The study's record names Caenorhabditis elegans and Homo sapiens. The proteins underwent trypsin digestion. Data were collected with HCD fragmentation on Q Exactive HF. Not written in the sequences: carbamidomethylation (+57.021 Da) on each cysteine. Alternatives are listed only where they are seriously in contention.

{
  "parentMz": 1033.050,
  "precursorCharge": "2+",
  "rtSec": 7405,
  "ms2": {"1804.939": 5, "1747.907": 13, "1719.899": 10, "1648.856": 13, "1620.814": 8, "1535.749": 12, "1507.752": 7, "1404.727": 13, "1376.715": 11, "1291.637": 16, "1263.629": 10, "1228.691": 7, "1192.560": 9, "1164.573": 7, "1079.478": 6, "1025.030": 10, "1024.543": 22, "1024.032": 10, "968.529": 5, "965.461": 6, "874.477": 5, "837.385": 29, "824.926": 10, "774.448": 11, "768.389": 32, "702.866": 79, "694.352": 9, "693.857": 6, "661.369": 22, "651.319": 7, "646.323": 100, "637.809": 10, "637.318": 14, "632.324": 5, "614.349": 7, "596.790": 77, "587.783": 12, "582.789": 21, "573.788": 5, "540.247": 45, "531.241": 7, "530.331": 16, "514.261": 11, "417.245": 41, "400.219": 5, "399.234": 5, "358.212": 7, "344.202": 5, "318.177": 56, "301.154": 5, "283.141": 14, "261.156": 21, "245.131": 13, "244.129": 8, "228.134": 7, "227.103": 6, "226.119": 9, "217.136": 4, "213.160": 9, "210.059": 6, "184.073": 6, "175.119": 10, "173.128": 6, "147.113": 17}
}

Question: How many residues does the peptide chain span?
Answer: Length: 18 residues.

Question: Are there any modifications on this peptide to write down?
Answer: No, none to report.

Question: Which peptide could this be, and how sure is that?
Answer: ELRDHADQNIVIMLVGNK (0.99)

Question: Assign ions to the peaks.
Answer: 147.113 [y1], 213.160 [internal-IV], 217.136 [internal-IM-CO], 228.134 [internal-NI], 244.129 [y2-NH3], 245.131 [internal-IM], 261.156 [y2], 301.154 [y3-NH3], 318.177 [y3], 344.202 [internal-VIM], 399.234 [b3], 400.219 [y4-NH3], 417.245 [y4], 514.261 [b4], 530.331 [y5], 531.241 [b9-H2O^2], 540.247 [b9^2], 587.783 [b10-H2O^2], 596.790 [b10^2], 637.318 [b11-H2O^2], 637.809 [b11-NH3^2], 646.323 [b11^2], 651.319 [b5], 661.369 [y6], 693.857 [b12-H2O^2], 694.352 [b12-NH3^2], 702.866 [b12^2], 768.389 [b13^2], 774.448 [y7], 824.926 [b14^2], 837.385 [b7], 968.529 [y17^2], 1024.032 [p-H2O^2], 1024.543 [p-NH3^2], 1079.478 [b9], 1164.573 [a10], 1192.560 [b10], 1228.691 [y11], 1291.637 [b11], 1404.727 [b12], 1535.749 [b13], 1648.856 [b14], 1747.907 [b15], 1804.939 [b16]